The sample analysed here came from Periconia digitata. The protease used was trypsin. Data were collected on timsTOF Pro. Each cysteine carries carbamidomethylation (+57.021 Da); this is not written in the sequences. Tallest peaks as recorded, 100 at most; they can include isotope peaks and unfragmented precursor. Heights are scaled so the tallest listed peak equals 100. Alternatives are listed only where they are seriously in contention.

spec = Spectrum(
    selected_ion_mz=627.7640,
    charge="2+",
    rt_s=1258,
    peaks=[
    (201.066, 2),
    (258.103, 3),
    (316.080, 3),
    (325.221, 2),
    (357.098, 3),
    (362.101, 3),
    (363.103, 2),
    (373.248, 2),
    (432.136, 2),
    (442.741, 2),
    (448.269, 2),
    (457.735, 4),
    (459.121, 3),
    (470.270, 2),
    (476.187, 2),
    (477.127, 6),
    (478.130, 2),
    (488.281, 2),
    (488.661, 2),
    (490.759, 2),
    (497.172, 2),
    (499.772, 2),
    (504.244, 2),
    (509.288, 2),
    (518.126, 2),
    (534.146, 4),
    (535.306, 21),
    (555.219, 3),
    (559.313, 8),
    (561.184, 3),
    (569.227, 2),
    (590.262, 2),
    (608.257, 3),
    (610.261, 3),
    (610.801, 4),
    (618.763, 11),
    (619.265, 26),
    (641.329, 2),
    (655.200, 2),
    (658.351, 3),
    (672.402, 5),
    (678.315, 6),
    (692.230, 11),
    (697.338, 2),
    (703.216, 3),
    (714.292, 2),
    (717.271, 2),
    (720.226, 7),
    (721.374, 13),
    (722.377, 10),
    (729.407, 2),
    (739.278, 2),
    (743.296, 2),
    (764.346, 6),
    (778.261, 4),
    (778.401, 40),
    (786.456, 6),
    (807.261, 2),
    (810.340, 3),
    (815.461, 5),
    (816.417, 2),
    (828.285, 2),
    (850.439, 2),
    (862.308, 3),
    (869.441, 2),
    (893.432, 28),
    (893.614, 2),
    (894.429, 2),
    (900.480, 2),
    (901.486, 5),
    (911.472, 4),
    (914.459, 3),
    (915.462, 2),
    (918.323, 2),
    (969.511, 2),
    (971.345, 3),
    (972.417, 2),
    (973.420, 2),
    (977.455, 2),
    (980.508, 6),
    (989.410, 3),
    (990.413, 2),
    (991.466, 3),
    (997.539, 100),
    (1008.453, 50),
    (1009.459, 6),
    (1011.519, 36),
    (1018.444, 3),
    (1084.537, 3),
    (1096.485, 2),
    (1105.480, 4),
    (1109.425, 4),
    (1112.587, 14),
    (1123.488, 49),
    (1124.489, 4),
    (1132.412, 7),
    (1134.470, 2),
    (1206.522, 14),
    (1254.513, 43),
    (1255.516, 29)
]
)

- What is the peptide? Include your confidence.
  MDDDGWSTVTK
Estimated confidence: 99%

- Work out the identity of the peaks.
  b3+: 362.101
y4+: 448.269
b4-H2O+: 459.121
b4+: 477.127
b4+ 13C: 478.130
b5+: 534.146
y5+: 535.306
parent-H2O++: 618.763
parent-NH3++: 619.265
a6+: 692.230
b6+: 720.226
y6+: 721.374
y6+ 13C: 722.377
y7+: 778.401
b7+: 807.261
y8+: 893.432
y8+ 13C: 894.429
y9+: 1008.453
y9+ 13C: 1009.459
y10-H2O+: 1105.480
y10+: 1123.488
y10+ 13C: 1124.489

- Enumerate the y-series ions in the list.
  y4, y5, y6, y7, y8, y9 and y10.

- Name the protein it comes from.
  RRM domain-containing protein (PDIGIT_LOCUS14108, A0A9W4UUE4), residues 508 to 518.

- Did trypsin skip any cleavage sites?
  Zero.